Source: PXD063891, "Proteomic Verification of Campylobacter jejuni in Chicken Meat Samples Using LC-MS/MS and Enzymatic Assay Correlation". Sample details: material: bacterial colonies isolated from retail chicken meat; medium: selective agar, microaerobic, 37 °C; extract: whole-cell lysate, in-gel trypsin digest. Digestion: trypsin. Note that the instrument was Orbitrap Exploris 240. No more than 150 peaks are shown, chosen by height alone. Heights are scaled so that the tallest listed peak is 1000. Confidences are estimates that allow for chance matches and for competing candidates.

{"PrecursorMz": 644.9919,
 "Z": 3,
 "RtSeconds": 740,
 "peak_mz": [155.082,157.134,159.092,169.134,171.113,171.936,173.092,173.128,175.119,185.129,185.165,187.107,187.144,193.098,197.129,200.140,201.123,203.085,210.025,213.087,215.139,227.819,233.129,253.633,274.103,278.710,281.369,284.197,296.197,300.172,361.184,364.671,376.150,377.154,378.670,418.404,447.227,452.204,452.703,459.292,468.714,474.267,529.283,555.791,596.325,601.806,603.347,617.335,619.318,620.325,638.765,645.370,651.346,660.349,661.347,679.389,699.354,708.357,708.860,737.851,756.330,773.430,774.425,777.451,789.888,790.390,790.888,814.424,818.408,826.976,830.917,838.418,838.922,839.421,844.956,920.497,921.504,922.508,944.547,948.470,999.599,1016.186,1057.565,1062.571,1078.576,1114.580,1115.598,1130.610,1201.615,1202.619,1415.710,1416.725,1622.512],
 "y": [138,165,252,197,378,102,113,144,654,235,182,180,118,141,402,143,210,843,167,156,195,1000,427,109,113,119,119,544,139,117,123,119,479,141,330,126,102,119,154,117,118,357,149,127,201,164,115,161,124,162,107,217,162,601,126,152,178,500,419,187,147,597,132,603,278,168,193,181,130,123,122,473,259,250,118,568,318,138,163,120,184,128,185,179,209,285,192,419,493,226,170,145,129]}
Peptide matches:
1) SGLPYDVSGHFLWIGER	99%
Formula: C90H129N23O25; Theoretical neutral mass: 1931.9530 Da; Error: +0.5 ppm; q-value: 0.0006; Observed mass: 1931.954 Da; Residues the ladder does not order: S1-L3, D6-V7, G15-E16
Marked peaks:
159.092  immonium W
175.119  y1+
361.184  y3+
376.150  internal-PYD
377.154  internal-PYD 13C
474.267  y4+
529.283  y8++
660.349  y5+
661.347  y5+ 13C
699.354  y12-H2O++
708.357  y12++
708.860  y12++ 13C
773.430  y6+
789.888  y13++
790.390  y13++ 13C
790.888  y13++ 13C2
838.418  y14++
838.922  y14++ 13C
839.421  y14++ 13C2
920.497  y7+
921.504  y7+ 13C
922.508  y7+ 13C2
1057.565  y8+
1114.580  y9+
1201.615  y10+
1202.619  y10+ 13C
1415.710  y12+
1416.725  y12+ 13C